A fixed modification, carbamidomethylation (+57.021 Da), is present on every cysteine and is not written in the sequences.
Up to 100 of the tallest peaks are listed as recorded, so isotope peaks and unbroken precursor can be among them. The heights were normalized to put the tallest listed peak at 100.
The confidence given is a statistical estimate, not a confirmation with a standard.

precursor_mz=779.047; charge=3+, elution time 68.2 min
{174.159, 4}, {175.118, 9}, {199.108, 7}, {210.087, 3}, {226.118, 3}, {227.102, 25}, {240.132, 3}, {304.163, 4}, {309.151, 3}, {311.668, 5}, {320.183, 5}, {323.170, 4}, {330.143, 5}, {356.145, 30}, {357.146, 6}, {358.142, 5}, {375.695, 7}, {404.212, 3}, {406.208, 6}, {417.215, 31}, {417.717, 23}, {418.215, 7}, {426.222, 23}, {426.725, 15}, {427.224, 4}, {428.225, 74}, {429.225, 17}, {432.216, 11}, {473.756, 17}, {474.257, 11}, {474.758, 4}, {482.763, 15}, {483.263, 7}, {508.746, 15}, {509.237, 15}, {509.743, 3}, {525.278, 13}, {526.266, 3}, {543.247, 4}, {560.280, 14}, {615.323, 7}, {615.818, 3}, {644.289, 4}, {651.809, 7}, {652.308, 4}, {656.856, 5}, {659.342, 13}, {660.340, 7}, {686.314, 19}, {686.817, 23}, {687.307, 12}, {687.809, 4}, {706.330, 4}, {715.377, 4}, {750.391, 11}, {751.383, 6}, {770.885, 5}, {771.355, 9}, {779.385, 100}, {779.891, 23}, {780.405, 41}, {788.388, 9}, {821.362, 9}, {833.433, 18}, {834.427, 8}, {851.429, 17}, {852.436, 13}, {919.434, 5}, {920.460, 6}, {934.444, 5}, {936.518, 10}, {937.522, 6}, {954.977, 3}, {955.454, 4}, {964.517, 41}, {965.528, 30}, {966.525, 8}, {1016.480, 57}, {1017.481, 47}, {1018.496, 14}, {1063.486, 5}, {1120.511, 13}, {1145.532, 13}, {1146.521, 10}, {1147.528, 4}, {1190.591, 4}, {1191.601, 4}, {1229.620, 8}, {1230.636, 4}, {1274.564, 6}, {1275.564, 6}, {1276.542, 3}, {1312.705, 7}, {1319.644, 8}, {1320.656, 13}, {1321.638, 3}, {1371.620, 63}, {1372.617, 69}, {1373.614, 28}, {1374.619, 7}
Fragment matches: 175.118 is y1, 304.163 is y2, 432.216 is y4, 560.280 is y5, 659.342 is y6, 788.388 is y7, 919.434 is y8, 1016.480 is y9, 508.746 is y9++, 1145.532 is y10, 1274.564 is y11, 1371.620 is y12, 686.314 is y12++, 428.225 is b4, 525.278 is b5, 311.668 is b6++, 750.391 is b7, 375.695 is b7++, 851.429 is b8, 426.222 is b8++, 964.517 is b9, 482.763 is b9++, 1319.644 is b12, 543.247 is y5-NH3, 771.355 is y7-NH3, 833.433 is b8-H2O, 417.215 is b8-H2O++, 473.756 is b9-H2O++, 651.809 is b12-NH3++, 936.518 is a9, 199.108 is int(PE-CO), 226.118 is int(PQ), 227.102 is int(PE), 323.170 is int(PPQ), 356.145 is int(PEE), 358.142 is int(EPM), 357.146 is int(PEE) M+1, 417.717 is b8-H2O++ M+1, 418.215 is b8-H2O++ M+2, 426.725 is b8++ M+1, 427.224 is b8++ M+2, 429.225 is b4 M+1, 474.257 is b9-H2O++ M+1, 474.758 is b9-H2O++ M+2, 483.263 is b9++ M+1, 652.308 is b12-NH3++ M+1, 660.340 is y6 M+1, 686.817 is y12++ M+1, 852.436 is b8 M+1, 937.522 is a9 M+1, 965.528 is b9 M+1, 966.525 is b9 M+2, 1017.481 is y9 M+1, 1275.564 is y11 M+1, 1320.656 is b12 M+1, 1372.617 is y12 M+1, 1373.614 is y12 M+2, 1374.619 is y12 M+3
Peptide matches:
1. RVGDPPQTLPEEPMEVQGAER, probability 99%
PTMs: none
Chemical formula: C98H159N29O35S
Explained intensity: 72%
Cleavages seen: 16 of 20
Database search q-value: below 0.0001
Precursor neutral mass: 2334.119 Da
Residues the ladder does not order: R1-D4, G18-A19

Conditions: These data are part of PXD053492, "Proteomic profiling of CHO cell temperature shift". Source species: Cricetulus griseus. For digestion, trypsin was used. Run on Orbitrap Eclipse, fragmented with HCD.